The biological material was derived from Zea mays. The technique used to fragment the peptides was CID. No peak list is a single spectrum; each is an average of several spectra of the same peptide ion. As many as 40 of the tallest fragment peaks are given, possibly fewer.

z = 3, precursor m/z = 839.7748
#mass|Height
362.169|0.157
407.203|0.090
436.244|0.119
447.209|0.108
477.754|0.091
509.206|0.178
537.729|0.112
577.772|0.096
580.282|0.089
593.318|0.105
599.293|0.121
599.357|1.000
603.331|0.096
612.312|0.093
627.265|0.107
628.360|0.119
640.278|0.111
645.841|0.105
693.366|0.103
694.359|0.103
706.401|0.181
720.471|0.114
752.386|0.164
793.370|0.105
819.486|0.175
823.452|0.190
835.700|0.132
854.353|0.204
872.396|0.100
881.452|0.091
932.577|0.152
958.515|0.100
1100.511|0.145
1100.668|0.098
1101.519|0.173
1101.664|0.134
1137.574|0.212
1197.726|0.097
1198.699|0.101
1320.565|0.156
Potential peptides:
* FVPLNADDPMYGPPALLLIGFEK: 0.90
Mods: none
Monoisotopic mass: 2516.3025 Da
Matched intensity: 46%
Cleavages seen: 8 of 22
Order taken from the database: F1-D8, P9-M10, Y11-G12, P14-A15, I19-K23
Marked peaks:
y5: 593.32
y11^2: 599.36
y6: 706.40
y7: 819.49
y15^2: 823.45
b8: 872.40
y8: 932.58
b10: 1100.51
y10: 1100.67
b10 13C: 1101.52
y10 13C: 1101.66
y11: 1197.73
b12: 1320.57